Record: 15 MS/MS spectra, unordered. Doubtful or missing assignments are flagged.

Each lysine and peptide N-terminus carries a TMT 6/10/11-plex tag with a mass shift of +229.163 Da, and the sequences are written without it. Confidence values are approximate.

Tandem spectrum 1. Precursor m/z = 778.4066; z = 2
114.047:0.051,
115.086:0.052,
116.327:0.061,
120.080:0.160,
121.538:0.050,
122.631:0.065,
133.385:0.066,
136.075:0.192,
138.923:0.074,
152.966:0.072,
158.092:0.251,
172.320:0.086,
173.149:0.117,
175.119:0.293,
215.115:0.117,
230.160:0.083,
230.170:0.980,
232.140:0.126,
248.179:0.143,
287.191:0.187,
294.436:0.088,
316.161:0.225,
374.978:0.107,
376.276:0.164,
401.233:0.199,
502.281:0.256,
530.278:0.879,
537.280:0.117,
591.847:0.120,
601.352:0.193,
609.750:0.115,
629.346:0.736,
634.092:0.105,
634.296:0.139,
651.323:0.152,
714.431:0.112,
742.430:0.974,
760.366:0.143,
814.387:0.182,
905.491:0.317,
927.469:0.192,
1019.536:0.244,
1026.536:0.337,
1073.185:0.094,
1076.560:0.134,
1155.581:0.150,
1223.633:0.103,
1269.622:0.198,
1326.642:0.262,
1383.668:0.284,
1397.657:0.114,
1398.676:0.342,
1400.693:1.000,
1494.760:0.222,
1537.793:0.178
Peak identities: 120.080 is immonium F | 136.075 is immonium Y | 158.092 is y1-NH3+ | 175.119 is y1+ | 215.115 is y2-NH3+ | 230.170 is intact tag | 232.140 is y2+ | 287.191 is b1+ | 316.161 is y3-NH3+ | 401.233 is b2+ | 502.281 is a3+ | 530.278 is b3+ | 537.280 is y5+ | 601.352 is a4+ | 629.346 is b4+ | 634.296 is y6-NH3+ | 651.323 is y6+ | 714.431 is a5+ | 742.430 is b5+ | 814.387 is y7+ | 905.491 is b6+ | 927.469 is y8+ | 1019.536 is b7+ | 1026.536 is y9+ | 1076.560 is b8+ | 1155.581 is y10+ | 1223.633 is b9+ | 1269.622 is y11+
Possible sequences: {"GNEVLYNGFTGR": "99%"}
Chemical formula: C66[13C]4H107N18[15N]O21; Mass error: -0.4 ppm; Bond coverage: 11 of 11; Protein match: DNA-directed RNA polymerase subunit beta (POLR2B, A0A8I3NPE6); Location: 1175-1186; Stretches of unproven order: none

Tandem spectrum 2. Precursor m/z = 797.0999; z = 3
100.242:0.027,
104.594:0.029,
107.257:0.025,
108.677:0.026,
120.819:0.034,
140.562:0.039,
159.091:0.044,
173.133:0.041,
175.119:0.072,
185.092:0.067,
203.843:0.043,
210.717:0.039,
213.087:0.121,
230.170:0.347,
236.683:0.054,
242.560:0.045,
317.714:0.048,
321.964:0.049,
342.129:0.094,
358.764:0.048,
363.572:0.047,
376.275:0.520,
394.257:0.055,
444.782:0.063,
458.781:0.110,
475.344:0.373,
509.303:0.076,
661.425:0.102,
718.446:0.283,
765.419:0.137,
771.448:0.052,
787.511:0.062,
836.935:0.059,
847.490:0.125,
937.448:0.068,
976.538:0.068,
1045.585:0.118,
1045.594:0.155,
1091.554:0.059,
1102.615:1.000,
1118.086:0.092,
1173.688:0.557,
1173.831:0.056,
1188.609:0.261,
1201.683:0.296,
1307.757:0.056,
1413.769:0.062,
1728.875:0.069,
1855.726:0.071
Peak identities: 159.091 is immonium W | 185.092 is PD-CO internal | 213.087 is PD internal | 230.170 is intact tag | 342.129 is PDE internal | 376.275 is y1+ | 394.257 is b3++ | 458.781 is b4++ | 475.344 is y2+ | 661.425 is y3+ | 718.446 is y4+ | 787.511 is b3+ | 847.490 is y5+ | 976.538 is y6+ | 1045.594 is b5+ | 1091.554 is y7+ | 1102.615 is b6+ | 1173.688 is a7+ | 1188.609 is y8+ | 1201.683 is b7+ | 1413.769 is b9+ | 1728.875 is b12+
Possible sequences: {"AKEEEGVPDEEGWVK": "99%"}
Chemical formula: C98[13C]12H172N21[15N]3O34; Mass error: -0.1 ppm; Bond coverage: 12 of 14; Stretches of unproven order: A1-E3

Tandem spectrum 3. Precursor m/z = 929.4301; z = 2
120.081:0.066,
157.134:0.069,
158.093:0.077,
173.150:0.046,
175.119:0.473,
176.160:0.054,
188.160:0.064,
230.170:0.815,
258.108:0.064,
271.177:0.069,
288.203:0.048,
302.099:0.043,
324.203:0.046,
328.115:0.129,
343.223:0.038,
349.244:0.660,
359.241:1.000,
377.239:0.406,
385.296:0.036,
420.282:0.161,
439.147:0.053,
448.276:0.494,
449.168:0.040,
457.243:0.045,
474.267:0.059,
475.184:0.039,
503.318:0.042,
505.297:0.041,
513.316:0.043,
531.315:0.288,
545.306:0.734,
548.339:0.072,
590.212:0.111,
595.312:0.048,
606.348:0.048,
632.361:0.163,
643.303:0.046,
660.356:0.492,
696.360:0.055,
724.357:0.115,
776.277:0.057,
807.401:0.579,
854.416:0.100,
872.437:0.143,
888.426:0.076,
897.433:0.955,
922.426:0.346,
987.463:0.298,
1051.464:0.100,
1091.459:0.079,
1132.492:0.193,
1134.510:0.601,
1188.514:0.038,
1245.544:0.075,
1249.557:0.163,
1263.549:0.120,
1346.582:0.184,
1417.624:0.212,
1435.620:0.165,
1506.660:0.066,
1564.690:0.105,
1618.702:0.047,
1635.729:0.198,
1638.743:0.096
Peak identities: 120.081 is immonium F | 158.093 is y1-NH3+ | 175.119 is y1+ | 230.170 is intact tag | 258.108 is ADA internal | 271.177 is y2-NH3+ | 288.203 is y2+ | 302.099 is DAD internal | 328.115 is PDD internal | 349.244 is a1+ | 359.241 is y3+ | 377.239 is b1+ | 420.282 is a2+ | 448.276 is b2+ | 449.168 is DFDA internal | 457.243 is y4-NH3+ | 474.267 is y4+ | 475.184 is PDDF internal | 531.315 is b3-CH4SO+ | 545.306 is y5+ | 590.212 is PDDFD internal | 595.312 is b3+ | 643.303 is y6-NH3+ | 660.356 is b4-CH4SO+ | 696.360 is a4+ | 724.357 is b4+ | 807.401 is y7+ | 872.437 is b6-CH4SO+ | 897.433 is p-CH4SO++ | 922.426 is y8+ | 987.463 is b7-CH4SO+ | 1051.464 is b7+ | 1134.510 is y10+ | 1245.544 is y11-H2O+ | 1249.557 is b9-CH4SO+ | 1263.549 is y11+ | 1346.582 is y12-CH4SO+ | 1417.624 is y13-CH4SO+ | 1435.620 is b11-CH4SO+ | 1506.660 is b12-CH4SO+
Possible sequences: {"FAM[Oxidation]EPDDFDADALR": "99%"}
Chemical formula: C78[13C]4H121N18[15N]O28S; Mass error: +0.1 ppm; Bond coverage: 11 of 13; Stretches of unproven order: P5-D6, F8-D9

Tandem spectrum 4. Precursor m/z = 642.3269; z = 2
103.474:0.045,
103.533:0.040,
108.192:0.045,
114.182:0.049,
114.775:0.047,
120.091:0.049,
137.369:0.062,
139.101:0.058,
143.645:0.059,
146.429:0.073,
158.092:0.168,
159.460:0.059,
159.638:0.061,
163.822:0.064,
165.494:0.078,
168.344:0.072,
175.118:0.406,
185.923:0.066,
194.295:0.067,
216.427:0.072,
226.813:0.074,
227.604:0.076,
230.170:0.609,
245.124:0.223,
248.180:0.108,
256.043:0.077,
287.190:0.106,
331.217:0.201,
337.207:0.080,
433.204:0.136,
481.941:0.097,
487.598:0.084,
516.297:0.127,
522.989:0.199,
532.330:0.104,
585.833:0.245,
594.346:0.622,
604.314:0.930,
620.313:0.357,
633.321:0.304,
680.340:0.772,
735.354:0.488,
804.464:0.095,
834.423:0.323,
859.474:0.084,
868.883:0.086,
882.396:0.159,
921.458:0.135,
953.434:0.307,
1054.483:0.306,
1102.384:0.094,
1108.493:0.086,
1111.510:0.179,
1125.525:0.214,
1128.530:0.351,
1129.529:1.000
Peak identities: 158.092 is y1-NH3+ | 175.118 is y1+ | 230.170 is intact tag | 245.124 is y2-NH3+ | 331.217 is b1+ | 433.204 is y4-NH3+ | 604.314 is b4+ | 633.321 is p-H2O++ | 680.340 is y6+ | 735.354 is b5+ | 834.423 is b6+ | 882.396 is y8+ | 921.458 is b7+ | 953.434 is y9+
Possible sequences: {"TASDMVSTSR": "99%"}
Chemical formula: C48[13C]4H91N14[15N]O20S; Mass error: +0.2 ppm; Bond coverage: 7 of 9; Protein match: 26S proteasome non-ATPase regulatory subunit 12 (PSMD12, A0A8C0T990); Location: 56-65; Stretches of unproven order: S3-D4, T8-S9

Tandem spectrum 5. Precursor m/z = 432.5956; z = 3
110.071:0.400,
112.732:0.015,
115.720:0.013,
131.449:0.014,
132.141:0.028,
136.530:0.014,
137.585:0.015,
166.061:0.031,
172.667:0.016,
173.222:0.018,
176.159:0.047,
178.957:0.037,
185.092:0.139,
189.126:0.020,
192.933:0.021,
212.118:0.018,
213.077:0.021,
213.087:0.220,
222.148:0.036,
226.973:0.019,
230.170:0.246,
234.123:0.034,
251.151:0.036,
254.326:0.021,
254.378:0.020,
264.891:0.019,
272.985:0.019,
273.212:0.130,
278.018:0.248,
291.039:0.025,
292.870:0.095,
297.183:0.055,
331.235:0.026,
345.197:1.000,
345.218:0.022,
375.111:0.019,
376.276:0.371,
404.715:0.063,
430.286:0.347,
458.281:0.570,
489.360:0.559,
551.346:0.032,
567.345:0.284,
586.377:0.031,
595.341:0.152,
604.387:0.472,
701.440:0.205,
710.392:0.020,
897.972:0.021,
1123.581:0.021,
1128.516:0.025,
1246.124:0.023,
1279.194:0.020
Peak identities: 110.071 is immonium H | 185.092 is PD-CO internal | 213.087 is PD internal | 230.170 is intact tag | 251.151 is LH internal | 345.197 is b1+ | 376.276 is y1+ | 430.286 is a2+ | 458.281 is b2+ | 489.360 is y2+ | 567.345 is a3+ | 586.377 is y3-H2O+ | 595.341 is b3+ | 604.387 is y3+ | 701.440 is y4+
Possible sequences: {"DLHPDLK": "99%"}
Chemical formula: C53[13C]8H100N12[15N]2O16; Mass error: -0.1 ppm; Bond coverage: 6 of 6; Stretches of unproven order: none

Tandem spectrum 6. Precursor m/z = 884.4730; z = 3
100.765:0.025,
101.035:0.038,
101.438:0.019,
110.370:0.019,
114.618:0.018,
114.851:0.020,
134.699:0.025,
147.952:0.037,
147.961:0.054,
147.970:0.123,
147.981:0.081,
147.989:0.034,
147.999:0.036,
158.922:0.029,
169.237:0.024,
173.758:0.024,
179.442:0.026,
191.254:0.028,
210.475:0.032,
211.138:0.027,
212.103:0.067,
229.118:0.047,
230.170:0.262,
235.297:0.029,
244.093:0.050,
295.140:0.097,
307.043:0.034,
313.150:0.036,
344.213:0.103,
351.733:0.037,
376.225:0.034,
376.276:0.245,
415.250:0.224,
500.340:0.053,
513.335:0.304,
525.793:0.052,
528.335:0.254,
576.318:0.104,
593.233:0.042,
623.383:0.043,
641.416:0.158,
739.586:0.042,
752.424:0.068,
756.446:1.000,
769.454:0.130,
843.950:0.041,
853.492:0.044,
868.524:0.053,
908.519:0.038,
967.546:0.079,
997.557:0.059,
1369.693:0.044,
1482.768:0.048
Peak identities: 212.103 is PN internal | 229.118 is LD internal | 230.170 is intact tag | 244.093 is DQ internal | 295.140 is PNT-H2O internal | 313.150 is PNT internal | 344.213 is b1+ | 376.276 is y1+ | 415.250 is b2+ | 500.340 is a3+ | 513.335 is y2+ | 528.335 is b3+ | 623.383 is y3-H2O+ | 641.416 is b4+ | 752.424 is y4-NH3+ | 756.446 is b5+ | 769.454 is y4+ | 853.492 is b6+ | 868.524 is y5+ | 967.546 is b7+ | 997.557 is y6+ | 1369.693 is y9+ | 1482.768 is y10+
Possible sequences: {"NALLDPNTTLDQEEVQQHK": "99%"}
Chemical formula: C108[13C]8H189N29[15N]2O39; Mass error: +0.1 ppm; Bond coverage: 14 of 18; Protein match: Forkhead box J3 (FOXJ3, A0A8C0YUM5); Location: 182-200; Stretches of unproven order: D11-E13

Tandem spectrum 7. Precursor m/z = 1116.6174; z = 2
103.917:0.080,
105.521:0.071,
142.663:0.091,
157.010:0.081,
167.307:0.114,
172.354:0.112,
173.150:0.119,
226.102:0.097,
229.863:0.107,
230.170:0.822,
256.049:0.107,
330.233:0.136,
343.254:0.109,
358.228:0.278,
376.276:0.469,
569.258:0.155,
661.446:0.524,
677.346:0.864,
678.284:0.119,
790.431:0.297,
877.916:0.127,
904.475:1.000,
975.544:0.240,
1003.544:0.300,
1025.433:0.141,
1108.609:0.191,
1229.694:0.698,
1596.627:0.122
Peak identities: 230.170 is intact tag | 330.233 is a1+ | 358.228 is b1+ | 376.276 is y1+ | 569.258 is PGGEID internal | 661.446 is y4+ | 677.346 is b4+ | 790.431 is b5+ | 904.475 is b6+ | 975.544 is a7+ | 1003.544 is b7+ | 1229.694 is y10+
Possible sequences: {"QGFDLNVPGGEIDATLK": "90%"}
Chemical formula: C94[13C]8H164N22[15N]2O31; Mass error: -0.0 ppm; Bond coverage: 7 of 16; Protein match: AHNAK nucleoprotein (AHNAK, A0A8C0MJ24); Location: 5285-5301; Stretches of unproven order: G2-D4, P8-D13, A14-L16

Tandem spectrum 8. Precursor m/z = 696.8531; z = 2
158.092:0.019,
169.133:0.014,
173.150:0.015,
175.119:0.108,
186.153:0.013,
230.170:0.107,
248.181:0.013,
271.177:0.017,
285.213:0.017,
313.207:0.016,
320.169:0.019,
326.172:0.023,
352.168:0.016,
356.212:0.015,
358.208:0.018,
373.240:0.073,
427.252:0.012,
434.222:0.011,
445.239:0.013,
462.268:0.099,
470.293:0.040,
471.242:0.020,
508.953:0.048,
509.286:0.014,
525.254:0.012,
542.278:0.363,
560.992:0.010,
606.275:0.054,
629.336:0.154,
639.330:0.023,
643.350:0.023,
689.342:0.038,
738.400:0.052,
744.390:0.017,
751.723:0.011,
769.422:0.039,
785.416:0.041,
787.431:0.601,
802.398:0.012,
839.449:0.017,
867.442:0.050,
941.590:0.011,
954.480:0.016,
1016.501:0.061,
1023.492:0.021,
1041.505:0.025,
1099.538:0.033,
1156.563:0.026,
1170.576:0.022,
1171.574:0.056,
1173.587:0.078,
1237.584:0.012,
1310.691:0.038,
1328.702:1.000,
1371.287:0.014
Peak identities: 158.092 is y1-NH3+ | 175.119 is y1+ | 230.170 is intact tag | 271.177 is y2-NH3+ | 326.172 is PVE internal | 358.208 is y3-NH3+ | 427.252 is b2-CH4SO+ | 445.239 is y4-NH3+ | 462.268 is y4+ | 542.278 is b3-CH4SO+ | 606.275 is b3+ | 639.330 is b4-CH4SO+ | 738.400 is b5-CH4SO+ | 769.422 is y7-H2O+ | 787.431 is y7+ | 802.398 is b5+ | 867.442 is b6-CH4SO+ | 954.480 is b7-CH4SO+ | 1016.501 is y9+ | 1041.505 is b8-CH4SO+
Possible sequences: {"M[Oxidation]NDPVESSLR": "99%"}
Chemical formula: C54[13C]4H98N15[15N]O21S; Mass error: -0.1 ppm; Bond coverage: 5 of 9; Stretches of unproven order: N2-D3, P4-V5, S7-L9

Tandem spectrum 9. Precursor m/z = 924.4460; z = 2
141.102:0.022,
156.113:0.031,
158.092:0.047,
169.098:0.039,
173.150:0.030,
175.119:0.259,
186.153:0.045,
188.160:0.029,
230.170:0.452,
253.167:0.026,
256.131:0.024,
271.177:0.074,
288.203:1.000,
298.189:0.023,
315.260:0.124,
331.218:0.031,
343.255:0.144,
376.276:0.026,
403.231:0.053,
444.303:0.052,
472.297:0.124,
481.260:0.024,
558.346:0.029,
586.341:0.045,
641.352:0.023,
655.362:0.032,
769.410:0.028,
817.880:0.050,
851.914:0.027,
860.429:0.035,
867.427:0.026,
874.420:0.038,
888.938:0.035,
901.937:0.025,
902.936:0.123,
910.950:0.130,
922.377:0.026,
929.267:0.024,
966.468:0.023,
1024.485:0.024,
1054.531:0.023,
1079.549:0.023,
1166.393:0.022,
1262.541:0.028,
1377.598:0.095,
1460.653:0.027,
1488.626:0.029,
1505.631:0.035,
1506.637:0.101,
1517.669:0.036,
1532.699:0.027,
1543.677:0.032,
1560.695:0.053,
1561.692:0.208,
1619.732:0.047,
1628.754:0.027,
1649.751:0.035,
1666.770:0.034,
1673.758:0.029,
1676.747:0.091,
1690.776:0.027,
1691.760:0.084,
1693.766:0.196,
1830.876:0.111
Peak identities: -
Possible sequences: no confident match

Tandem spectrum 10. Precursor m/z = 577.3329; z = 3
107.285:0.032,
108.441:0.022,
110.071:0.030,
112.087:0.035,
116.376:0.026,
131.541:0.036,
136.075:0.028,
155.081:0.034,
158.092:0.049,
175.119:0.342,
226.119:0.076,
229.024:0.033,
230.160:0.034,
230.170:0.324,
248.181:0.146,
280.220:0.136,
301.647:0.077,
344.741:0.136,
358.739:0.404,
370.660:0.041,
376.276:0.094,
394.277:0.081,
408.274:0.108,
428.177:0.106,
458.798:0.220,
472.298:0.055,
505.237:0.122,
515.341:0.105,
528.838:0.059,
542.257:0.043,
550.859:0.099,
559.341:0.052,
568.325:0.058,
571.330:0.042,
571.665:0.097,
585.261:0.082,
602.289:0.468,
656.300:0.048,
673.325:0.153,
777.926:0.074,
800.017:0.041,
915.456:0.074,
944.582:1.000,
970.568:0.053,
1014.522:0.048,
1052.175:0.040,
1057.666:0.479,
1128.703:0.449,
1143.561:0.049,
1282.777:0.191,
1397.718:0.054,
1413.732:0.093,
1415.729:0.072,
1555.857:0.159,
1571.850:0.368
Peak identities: -
Possible sequences: no confident match

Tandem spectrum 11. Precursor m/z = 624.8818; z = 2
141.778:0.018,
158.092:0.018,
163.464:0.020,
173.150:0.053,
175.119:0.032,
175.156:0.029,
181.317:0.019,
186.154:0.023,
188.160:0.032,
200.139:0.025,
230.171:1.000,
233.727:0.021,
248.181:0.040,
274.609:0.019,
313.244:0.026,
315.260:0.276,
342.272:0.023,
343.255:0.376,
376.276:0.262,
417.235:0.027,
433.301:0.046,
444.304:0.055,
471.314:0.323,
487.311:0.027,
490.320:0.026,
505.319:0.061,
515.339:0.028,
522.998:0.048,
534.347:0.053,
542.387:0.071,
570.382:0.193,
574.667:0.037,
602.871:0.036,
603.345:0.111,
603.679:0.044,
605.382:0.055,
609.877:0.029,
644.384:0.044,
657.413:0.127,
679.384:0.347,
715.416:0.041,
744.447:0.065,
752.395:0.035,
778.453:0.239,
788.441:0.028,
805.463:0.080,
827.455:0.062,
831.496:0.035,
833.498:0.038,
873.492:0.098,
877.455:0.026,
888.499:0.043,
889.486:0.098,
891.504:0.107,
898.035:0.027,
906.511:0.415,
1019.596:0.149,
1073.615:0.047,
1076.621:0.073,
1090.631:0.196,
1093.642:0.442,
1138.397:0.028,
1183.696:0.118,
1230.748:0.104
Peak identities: 230.171 is intact tag | 315.260 is a1+ | 343.255 is b1+ | 376.276 is y1+ | 433.301 is y2+ | 444.304 is b2+ | 515.339 is b3+ | 534.347 is y3+ | 605.382 is y4+ | 644.384 is b4+ | 715.416 is b5+ | 788.441 is y6-NH3+ | 805.463 is y6+ | 873.492 is b7+ | 888.499 is y7-H2O+ | 889.486 is y7-NH3+ | 906.511 is y7+
Possible sequences: {"LTAEATGK": "45%", "ITAEATGK": "45%"}
Mass alone cannot separate the I and L versions.
Further peaks fit a co-eluting peptide: IQVSSEK/2 at m/z 624.88, with 471.314 is b2+ | 505.319 is y2+ | 570.382 is b3+ | 657.413 is b4+ | 679.384 is y4+ | 744.447 is b5+ | 778.453 is y5+

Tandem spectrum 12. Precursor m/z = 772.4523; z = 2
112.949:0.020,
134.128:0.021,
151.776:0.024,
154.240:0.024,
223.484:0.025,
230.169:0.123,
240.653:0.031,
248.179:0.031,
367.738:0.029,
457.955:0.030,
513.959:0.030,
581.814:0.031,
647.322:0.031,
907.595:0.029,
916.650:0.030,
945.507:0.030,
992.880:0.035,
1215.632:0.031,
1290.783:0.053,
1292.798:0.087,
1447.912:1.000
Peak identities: -
Possible sequences: unknown

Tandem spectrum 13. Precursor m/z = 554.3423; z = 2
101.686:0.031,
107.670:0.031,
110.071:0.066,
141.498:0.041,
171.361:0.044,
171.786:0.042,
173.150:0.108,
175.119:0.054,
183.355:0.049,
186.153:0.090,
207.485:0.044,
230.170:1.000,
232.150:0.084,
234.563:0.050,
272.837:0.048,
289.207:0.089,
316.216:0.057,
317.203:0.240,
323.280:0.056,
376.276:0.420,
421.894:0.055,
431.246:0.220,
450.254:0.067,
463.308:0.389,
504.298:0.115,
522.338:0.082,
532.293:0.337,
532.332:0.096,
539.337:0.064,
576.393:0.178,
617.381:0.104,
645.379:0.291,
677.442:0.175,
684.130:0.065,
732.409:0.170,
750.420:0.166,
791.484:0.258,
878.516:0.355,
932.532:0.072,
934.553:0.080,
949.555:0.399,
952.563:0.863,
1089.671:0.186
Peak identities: 230.170 is intact tag | 289.207 is a1+ | 317.203 is b1+ | 376.276 is y1+ | 463.308 is y2+ | 504.298 is a4+ | 532.293 is b4+ | 576.393 is y3+ | 617.381 is a5+ | 645.379 is b5+ | 732.409 is b6+ | 791.484 is y6+
Possible sequences: {"SSAGLSK": "15%", "SSAGISK": "15%"}
Mass alone cannot separate the I and L versions.

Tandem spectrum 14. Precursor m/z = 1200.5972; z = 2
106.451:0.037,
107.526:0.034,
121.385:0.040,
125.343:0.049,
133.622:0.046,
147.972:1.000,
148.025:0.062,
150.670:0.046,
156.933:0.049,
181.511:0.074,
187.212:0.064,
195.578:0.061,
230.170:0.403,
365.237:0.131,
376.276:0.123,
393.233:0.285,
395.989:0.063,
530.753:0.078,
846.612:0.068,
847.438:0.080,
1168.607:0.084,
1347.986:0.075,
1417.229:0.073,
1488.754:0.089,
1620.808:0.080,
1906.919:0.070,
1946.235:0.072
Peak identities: -
Possible sequences: unknown

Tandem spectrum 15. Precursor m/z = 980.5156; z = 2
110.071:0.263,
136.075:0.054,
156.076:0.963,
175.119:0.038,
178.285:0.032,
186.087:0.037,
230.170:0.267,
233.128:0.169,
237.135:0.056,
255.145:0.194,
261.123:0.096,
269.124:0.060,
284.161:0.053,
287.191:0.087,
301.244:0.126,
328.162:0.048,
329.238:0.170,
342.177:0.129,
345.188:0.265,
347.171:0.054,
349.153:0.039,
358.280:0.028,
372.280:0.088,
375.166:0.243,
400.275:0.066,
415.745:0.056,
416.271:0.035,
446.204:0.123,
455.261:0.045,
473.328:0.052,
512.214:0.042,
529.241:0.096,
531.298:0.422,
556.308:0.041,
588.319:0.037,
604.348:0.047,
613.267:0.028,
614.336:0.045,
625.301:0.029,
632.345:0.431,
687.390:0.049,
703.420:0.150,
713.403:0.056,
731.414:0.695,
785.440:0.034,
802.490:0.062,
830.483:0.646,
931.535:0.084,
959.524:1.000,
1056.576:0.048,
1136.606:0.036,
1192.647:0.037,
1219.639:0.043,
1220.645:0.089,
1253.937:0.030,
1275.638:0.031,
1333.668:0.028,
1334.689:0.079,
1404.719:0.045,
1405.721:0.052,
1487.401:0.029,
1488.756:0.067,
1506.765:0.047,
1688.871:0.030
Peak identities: -
Possible sequences: none found

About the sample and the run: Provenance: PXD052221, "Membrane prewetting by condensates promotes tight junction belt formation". Sample source (organism): Canis lupus familiaris. Time-resolved APEX2 proximity proteomics of ZO-1 in MDCK-II cells after a calcium switch, to follow how tight junction composition changes during belt assembly. Samples are compared with the calcium-depleted state (time zero) using TMT10plex labelling. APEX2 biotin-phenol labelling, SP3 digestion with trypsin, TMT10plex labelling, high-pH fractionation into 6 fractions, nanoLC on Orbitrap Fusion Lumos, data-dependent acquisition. Enzyme used for proteolysis: trypsin. MS used: Orbitrap Fusion Lumos.